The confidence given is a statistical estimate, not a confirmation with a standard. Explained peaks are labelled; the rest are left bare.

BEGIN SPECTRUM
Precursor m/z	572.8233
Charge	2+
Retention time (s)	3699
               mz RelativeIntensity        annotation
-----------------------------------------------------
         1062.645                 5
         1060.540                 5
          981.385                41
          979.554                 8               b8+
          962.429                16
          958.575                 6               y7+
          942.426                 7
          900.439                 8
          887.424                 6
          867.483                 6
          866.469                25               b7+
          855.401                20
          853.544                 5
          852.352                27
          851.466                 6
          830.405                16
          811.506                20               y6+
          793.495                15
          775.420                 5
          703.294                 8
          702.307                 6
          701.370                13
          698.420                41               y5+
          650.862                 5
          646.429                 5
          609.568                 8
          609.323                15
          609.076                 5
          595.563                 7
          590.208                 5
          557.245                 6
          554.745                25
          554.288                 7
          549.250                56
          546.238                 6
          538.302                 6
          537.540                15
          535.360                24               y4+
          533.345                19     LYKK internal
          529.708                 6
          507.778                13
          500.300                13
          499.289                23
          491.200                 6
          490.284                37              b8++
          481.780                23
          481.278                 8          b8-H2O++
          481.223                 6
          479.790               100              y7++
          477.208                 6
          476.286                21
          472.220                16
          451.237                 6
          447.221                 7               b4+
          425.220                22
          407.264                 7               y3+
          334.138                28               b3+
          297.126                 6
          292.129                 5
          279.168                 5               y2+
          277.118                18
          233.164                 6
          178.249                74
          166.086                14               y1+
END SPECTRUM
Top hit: GEFLYKKLF 0.99
Calculated mass: 1143.6328 Da | Mass error: -0.7 ppm | Bond coverage: 7 of 8 | Species: Homo sapiens | Order not shown by the fragments: G1-E2

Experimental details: The sample derives from Homo sapiens. Sample details: material: CD34-enriched hematopoietic progenitor cells from mobilized blood; clinical group: benign (no hematological malignancy); extract: HLA class I peptides (W6/32 immunoaffinity); method: nano-LC-MS/MS, Orbitrap Fusion Lumos, CID, positive. The experiment did not involve protease digestion of the sample. MS/MS fragmentation: CID.